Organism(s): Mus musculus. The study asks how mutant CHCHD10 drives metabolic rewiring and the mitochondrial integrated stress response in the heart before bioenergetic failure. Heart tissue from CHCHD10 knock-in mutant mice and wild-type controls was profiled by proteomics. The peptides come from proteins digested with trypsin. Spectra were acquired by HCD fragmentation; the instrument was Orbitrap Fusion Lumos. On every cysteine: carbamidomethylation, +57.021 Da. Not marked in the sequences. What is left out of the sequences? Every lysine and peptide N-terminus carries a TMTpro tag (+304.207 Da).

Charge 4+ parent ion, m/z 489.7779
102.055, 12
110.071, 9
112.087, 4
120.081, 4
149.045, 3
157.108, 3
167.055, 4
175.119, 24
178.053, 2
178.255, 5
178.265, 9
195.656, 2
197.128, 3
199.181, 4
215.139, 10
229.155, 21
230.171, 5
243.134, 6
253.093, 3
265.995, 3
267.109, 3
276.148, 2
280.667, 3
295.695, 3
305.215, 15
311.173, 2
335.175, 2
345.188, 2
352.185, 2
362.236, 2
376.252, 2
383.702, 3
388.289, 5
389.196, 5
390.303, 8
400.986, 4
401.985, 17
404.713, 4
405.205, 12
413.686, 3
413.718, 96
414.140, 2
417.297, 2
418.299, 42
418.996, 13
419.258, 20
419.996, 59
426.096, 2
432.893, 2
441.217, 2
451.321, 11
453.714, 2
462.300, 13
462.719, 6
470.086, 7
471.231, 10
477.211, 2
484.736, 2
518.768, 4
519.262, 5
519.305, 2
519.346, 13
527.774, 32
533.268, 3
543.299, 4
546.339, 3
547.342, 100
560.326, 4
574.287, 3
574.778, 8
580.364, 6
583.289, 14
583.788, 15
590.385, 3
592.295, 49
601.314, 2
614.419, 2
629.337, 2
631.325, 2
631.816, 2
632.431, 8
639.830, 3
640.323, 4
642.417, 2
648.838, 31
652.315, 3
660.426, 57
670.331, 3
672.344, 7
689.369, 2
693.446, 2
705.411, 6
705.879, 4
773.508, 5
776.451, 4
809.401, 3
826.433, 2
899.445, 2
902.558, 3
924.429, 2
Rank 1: LELLELDHEQTRR
Reliability: firm
Bond coverage: 10 of 12; From protein: Protein bicaudal D homolog 2 (Bicd2, Q921C5); Residues: 792-804; Precursor neutral mass: 1955.082 Da; Residues whose order the peaks leave open: Q10-R12
Matched peaks: 102.055 = E immonium | 110.071 = H immonium | 112.087 = R-NH3 immonium | 157.108 = y1-H2O | 175.119 = y1 | 215.139 = internal EL-CO | 243.134 = internal EL | 253.093 = internal DH | 267.109 = internal HE | 276.148 = y6+++ | 280.667 = y4++ | 305.215 = cleaved tag | 345.188 = y5++ | 352.185 = y8+++ | 390.303 = a1 | 404.713 = y6-H2O++ | 405.205 = y6-NH3++ | 413.718 = y6++ | 418.299 = b1 | 432.893 = y10+++ | 462.719 = y7-NH3++ | 471.231 = y7++ | 518.768 = y8-H2O++ | 519.262 = y8-NH3++ | 519.346 = a2 | 527.774 = y8++ | 543.299 = y4-NH3 | 547.342 = b2 | 560.326 = y4 | 583.289 = y9-H2O++ | 583.788 = y9-H2O++ iso1 | 592.295 = y9++ | 632.431 = a3 | 639.830 = y10-H2O++ | 640.323 = y10-NH3++ | 642.417 = b3-H2O | 648.838 = y10++ | 660.426 = b3 | 672.344 = y5-NH3 | 689.369 = y5 | 773.508 = b4 | 809.401 = y6-NH3 | 826.433 = y6 | 902.558 = b5 | 924.429 = y7-NH3